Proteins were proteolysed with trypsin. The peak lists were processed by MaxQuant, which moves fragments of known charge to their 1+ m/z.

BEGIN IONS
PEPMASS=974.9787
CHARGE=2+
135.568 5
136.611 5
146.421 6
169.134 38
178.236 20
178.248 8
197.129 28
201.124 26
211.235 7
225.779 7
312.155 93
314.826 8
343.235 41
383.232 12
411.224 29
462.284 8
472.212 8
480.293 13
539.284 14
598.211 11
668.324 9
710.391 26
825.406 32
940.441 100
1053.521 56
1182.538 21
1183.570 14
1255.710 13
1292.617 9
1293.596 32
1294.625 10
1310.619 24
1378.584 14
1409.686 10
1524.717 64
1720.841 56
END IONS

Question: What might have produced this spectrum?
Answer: DIPVDVQEIN(deam)DTEHPVK - 99%

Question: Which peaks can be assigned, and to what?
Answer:
343.235 → y3 +PVK
480.293 → y4 +H
710.391 → y6 +TE
825.406 → y7 +D
940.441 → y8 +N(deam)
1053.521 → y9 +I
1310.619 → y11 +QE
1409.686 → y12 +V
1524.717 → y13 +D
1720.841 → y15 +PV
462.284 → y4-18
1292.617 → y11-18
1293.596 → y11-17
201.124 → a2
169.134 → int(PV-28)
197.129 → int(PV)
312.155 → int(PVD)
411.224 → int(PVDV)
539.284 → int(PVDVQ)
668.324 → int(PVDVQE)

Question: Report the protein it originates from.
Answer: Plexin domain-containing protein 2 (LOC113503654, A0A7E5WMB2, Trichoplusia ni), residues 306 to 322.

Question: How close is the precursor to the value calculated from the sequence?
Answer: Referenced to the computed m/z of 974.9786, the error is +0.2 ppm.

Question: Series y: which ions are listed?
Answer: y3, y4, y6, y7, y8, y9, y11, y12, y13 and y15.